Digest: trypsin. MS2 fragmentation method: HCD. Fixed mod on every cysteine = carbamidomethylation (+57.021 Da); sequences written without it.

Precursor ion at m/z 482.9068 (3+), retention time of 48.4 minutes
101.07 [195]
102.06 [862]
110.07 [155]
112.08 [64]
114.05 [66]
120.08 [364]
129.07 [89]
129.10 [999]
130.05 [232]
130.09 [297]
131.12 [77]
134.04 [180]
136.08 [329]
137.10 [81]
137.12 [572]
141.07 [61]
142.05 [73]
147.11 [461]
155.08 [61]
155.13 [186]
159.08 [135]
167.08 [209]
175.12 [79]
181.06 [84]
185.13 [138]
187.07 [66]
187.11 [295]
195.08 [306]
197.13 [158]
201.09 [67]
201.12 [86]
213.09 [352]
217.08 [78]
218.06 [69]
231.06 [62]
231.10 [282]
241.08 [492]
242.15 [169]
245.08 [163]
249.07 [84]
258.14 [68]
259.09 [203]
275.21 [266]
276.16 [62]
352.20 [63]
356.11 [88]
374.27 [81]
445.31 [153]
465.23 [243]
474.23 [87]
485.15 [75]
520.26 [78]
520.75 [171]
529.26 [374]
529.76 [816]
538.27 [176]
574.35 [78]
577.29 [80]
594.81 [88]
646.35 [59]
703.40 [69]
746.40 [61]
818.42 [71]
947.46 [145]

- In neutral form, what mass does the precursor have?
  The expression (m/z − 1.00728) × 3 evaluates to 1445.699 Da.

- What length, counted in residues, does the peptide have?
  A total of 12 residues.

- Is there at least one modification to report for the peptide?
  Yes, as follows: deamidation on N6.

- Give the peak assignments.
  147.11 = y1 +K | 275.21 = y2 +K | 374.27 = y3 +V | 445.31 = y4 +A | 574.35 = y5 +E | 703.40 = y6 +E | 352.20 = y6++ | 818.42 = y7 +N[+0.9840] | 947.46 = y8 +E | 474.23 = y8++ | 538.27 = y9++ +Q | 594.81 = y10++ +I | 259.09 = b2 +EE | 129.10 = y1-H2O | 130.09 = y1-NH3 | 465.23 = y8-H2O++ | 529.26 = y9-H2O++ | 529.76 = y9-NH3++ | 241.08 = b2-H2O | 102.06 = a1 | 231.10 = a2 | 201.09 = int(EA) | 217.08 = int(EN[+0.9840]-CO) | 242.15 = int(IQ) | 245.08 = int(EN[+0.9840]) | 101.07 = immonium Q

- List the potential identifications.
  EEIQEN[+0.9840]EEAVKK (0.99)

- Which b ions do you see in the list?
  b2.

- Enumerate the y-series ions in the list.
  y1, y2, y3, y4, y5, y6, y7, y8, y9 and y10.